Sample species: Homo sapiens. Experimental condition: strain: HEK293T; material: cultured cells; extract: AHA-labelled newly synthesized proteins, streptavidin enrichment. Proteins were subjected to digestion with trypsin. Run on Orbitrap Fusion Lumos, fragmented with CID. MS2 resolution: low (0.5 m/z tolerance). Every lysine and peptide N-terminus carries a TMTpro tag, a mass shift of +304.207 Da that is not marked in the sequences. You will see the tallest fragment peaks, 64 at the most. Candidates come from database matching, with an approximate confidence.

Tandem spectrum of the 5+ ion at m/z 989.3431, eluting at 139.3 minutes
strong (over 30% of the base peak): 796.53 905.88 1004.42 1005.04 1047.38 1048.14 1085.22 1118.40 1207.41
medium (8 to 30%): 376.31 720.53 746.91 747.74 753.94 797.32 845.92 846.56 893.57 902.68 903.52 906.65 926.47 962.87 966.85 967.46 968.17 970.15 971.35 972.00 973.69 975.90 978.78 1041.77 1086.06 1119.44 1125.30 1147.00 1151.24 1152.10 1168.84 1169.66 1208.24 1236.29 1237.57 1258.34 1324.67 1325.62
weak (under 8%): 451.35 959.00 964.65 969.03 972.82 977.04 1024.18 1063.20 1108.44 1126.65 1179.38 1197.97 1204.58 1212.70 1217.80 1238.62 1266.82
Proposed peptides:
- AFGPSETNESPAVVLEPPVVSMEVSEPHILETLKPATK (90%)
Modifications: only the fixed ones | Precursor mass error: -1.6 ppm | Share of listed intensity explained: 43% | Source protein: Protein SON (SON, P18583) | Protein positions: 173-210 | Stretches of unproven order: F2-E6, T7-N8, P11-A12, P18-E26, P27-K34, P35-T37
Assignments: 376.31 (b1) | 451.35 (y1) | 720.53 (y4) | 796.53 (b13++) | 893.57 (b6) | 972.00 (y21+++) | 978.78 (y12++) | 1004.42 (y22+++) | 1047.38 (y23+++) | 1085.22 (y24+++) | 1108.44 (b8) | 1118.40 (y25+++) | 1151.24 (y26+++) | 1236.29 (y29+++) | 1237.57 (b9) | 1238.62 (b9 iso1) | 1324.67 (b10) | 1325.62 (b10 iso1)